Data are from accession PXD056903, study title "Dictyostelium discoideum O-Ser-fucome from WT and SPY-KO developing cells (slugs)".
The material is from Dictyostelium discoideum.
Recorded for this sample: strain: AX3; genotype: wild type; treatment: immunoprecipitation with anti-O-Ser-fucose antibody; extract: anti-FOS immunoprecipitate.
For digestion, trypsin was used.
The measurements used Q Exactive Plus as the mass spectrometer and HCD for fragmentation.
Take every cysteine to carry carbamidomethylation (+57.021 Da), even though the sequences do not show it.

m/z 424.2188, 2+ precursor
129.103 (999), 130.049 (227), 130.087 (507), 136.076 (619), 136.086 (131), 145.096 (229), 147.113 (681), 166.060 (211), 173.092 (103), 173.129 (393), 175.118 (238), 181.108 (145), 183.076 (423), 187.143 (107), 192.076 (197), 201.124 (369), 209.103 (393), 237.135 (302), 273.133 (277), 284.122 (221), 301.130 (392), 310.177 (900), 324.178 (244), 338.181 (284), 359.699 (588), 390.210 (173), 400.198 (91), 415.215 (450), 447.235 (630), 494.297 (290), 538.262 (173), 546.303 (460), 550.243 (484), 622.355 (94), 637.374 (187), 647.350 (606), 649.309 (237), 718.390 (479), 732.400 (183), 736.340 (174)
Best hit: [Acetyl]-SATVHYK (confidence 99%)
Modifications: acetylation on the N-terminus; Theoretical neutral mass: 846.4236 Da; Error: -0.6 ppm; Matched intensity: 75%; From protein: Calcium-binding protein 2 (cbp2, P54653); Stretches of unproven order: none
Peak labels:
147.11  y1 +K
310.18  y2 +Y
447.24  y3 +H
546.30  y4 +V
647.35  y5 +T
324.18  y5 2+
718.39  y6 +A
359.70  y6 2+
130.05  b1 +[Acetyl]-S
538.26  b5
129.10  y1-H2O
130.09  y1-NH3
183.08  b2-H2O
284.12  b3-H2O
173.09  a2
415.22  parent-H2O 2+
173.13  internal TV-CO
201.12  internal TV
237.14  internal VH
273.13  internal HY-CO
301.13  internal HY
338.18  internal TVH
400.20  internal VHY
136.08  imm. Y